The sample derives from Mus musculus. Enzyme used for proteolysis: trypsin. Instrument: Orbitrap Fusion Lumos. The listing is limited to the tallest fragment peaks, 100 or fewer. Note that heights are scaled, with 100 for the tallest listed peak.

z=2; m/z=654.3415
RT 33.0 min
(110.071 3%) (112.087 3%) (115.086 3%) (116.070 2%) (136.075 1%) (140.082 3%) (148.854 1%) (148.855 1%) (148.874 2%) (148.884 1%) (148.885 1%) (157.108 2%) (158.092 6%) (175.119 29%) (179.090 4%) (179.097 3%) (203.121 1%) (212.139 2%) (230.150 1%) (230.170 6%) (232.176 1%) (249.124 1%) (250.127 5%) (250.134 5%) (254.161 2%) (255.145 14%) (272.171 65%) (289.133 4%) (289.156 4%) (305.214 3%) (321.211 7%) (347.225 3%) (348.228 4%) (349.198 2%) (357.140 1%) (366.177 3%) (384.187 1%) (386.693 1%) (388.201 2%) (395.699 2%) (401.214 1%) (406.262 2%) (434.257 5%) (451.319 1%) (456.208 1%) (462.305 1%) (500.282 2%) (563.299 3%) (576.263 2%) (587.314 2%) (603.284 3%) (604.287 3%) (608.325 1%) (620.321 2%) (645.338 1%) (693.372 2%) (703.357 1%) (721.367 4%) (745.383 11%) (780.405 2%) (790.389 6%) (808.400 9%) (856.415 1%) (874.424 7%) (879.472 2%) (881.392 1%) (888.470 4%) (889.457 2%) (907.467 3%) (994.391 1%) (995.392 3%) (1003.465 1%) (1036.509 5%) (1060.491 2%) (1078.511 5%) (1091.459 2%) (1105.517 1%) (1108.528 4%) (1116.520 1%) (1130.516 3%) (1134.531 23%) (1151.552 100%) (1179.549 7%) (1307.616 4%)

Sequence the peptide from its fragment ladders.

Converting the precursor at m/z 654.3415 (2+) to neutral mass gives 1306.668 Da.

Reading the y ions from the C-terminus, with water plus a proton (19.018) as the start:
y1 175.119: +156.101 = R
y2 272.171: +97.052 = P
y3 401.214: +129.043 = E
y4 500.282: +99.068 = V
y5 587.314: +87.032 = S
y7 745.383: +158.069 = a gap consistent with A + S, or G + T
y8 874.424: +129.041 = E
Going from the last y ion to the whole peptide (MH+): 433.25 = E with the terminal +304.21

b ions: N-terminus first, starting mass one proton (1.007):
b1 434.257: +433.250 = E with the terminal +304.21
b2 563.299: +129.042 = E
b3 620.321: +57.022 = G
b4 721.367: +101.046 = T
b5 808.400: +87.033 = S
b6 907.467: +99.067 = V
b7 1036.509: +129.042 = E
Mass difference, last b ion to MH+ minus H2O: 253.16 = a gap consistent with P + R

Calculated mass 1306.669 Da; matched peptide [+304.2071]-EEGTSVEPR.

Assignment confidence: secure, 99%
Peaks accounted for: [(175.119, "y1"), (272.171, "y2"), (401.214, "y3"), (500.282, "y4"), (587.314, "y5"), (745.383, "y7"), (874.424, "y8"), (434.257, "b1"), (563.299, "b2"), (620.321, "b3"), (721.367, "b4"), (808.400, "b5"), (907.467, "b6"), (1036.509, "b7"), (157.108, "y1-H2O"), (158.092, "y1-NH3"), (254.161, "y2-H2O"), (255.145, "y2-NH3"), (384.187, "y3-NH3"), (856.415, "y8-H2O"), (703.357, "b4-H2O"), (790.389, "b5-H2O"), (889.457, "b6-H2O"), (406.262, "a1"), (693.372, "a4"), (780.405, "a5"), (879.472, "a6"), (645.338, "parent-H2O^2"), (112.087, "immonium R-NH3"), (305.214, "cleaved tag")]